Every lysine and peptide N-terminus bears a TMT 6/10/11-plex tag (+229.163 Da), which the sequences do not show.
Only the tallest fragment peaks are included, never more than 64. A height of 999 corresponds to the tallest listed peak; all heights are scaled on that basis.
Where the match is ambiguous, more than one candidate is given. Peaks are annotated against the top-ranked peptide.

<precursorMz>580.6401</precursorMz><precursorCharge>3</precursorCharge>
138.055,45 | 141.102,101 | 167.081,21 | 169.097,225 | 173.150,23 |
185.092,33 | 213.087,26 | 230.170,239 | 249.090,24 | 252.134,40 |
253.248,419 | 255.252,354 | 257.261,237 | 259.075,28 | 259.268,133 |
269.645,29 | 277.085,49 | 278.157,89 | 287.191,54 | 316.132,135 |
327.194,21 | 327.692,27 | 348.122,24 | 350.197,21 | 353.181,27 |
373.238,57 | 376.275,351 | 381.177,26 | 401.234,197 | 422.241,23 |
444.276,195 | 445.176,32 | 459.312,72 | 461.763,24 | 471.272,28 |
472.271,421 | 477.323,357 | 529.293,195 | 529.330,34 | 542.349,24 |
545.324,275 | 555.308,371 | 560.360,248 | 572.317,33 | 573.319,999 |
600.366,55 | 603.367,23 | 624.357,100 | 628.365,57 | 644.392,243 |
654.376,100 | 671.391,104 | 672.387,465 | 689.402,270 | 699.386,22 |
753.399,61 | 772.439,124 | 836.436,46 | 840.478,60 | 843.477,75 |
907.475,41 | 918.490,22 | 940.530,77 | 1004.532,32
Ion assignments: 573.319 (b4) | 672.387 (b5) | 472.271 (b3) | 555.308 (b4-18) | 477.323 (y2) | 376.275 (y1) | 545.324 (a4) | 689.402 (y4-64) | 560.360 (y3-64) | 644.392 (a5) | 230.170 (whole tag) | 169.097 (int(PA)) | 401.234 (b2) | 444.276 (a3) | 316.132 (int(PAM[Oxidation])) | 141.102 (int(PA-28)) | 654.376 (b5-18) | 624.357 (y3) | 459.312 (y2-18) | 753.399 (y4) | 840.478 (b7) | 373.238 (a2) | 287.191 (b1) | 277.085 (int(M[Oxidation]E)) | 836.436 (y5-64) | 907.475 (y6-64) | 445.176 (int(PAM[Oxidation]E)) | 1004.532 (y7-64) | 259.075 (int(M[Oxidation]E-18)) | 348.122 (int(AM[Oxidation]E)) | 249.090 (int(M[Oxidation]T))
Interpretation: GNATVPAM[Oxidation]EM[Oxidation]TK - almost certain, 99%
Mods: oxidation on M8 and oxidation on M10 | Formula: C67[13C]8H128N16[15N]2O24S2 | Precursor error: -0.8 ppm | Backbone bonds with an ion: 10 of 11 | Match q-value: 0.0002 | Protein match: 5-methyltetrahydropteroyltriglutamate--homocysteine S-methyltransferase (KIW84_032937, A0A068LJH6) | Protein's organism: Pisum sativum

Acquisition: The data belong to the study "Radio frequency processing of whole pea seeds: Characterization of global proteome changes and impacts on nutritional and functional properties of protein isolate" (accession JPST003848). Taxonomy: Lathyrus oleraceus subsp. oleraceus. Sample details: material: seed protein isolate. Enzyme: trypsin. The mass spectrometer was Q Exactive.